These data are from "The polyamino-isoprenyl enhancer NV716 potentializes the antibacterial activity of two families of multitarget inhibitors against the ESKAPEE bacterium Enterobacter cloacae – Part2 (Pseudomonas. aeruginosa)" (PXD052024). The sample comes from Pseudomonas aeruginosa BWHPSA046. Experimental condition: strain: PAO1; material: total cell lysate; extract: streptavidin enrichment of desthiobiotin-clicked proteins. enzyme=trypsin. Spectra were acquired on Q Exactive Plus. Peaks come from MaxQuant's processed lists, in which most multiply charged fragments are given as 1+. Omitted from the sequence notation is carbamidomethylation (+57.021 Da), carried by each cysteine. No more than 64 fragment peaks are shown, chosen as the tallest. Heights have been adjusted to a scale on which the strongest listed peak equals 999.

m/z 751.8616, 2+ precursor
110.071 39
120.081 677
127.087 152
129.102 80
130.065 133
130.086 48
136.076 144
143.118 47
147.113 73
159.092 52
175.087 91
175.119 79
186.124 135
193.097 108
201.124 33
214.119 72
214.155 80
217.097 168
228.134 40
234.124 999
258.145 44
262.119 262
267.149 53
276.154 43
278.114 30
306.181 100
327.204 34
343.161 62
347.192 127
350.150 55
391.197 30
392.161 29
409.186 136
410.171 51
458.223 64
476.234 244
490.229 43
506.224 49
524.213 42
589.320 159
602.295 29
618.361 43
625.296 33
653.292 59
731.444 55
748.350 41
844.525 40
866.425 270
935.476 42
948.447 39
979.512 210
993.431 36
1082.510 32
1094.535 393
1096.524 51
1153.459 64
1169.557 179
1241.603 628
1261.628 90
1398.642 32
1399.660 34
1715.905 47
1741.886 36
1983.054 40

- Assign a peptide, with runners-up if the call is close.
  NFFDLNYIEAEK (confidence 0.99)

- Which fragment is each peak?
  147.113 → y1
276.154 → y2
347.192 → y3
476.234 → y4
589.320 → y5
866.425 → y7
979.512 → y8
1094.535 → y9
1241.603 → y10
262.119 → b2
409.186 → b3
524.213 → b4
129.102 → y1-H2O
130.086 → y1-NH3
258.145 → y2-H2O
458.223 → y4-H2O
392.161 → b3-NH3
234.124 → a2
228.134 → int. LN
278.114 → int. NY
343.161 → int. DLN
391.197 → int. LNY
410.171 → int. FFD
490.229 → int. FDLN
506.224 → int. DLNY
120.081 → immonium F
136.076 → immonium Y

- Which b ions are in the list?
  b2, b3 and b4.

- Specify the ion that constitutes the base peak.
  For m/z 234.124, the assignment is a2: the first 2 residues (NF), charge 1+, minus CO.

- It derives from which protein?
  Arginine N-succinyltransferase subunit alpha (astA, P80357), residues 183 to 194.

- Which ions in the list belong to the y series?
  y1, y2, y3, y4, y5, y7, y8, y9 and y10.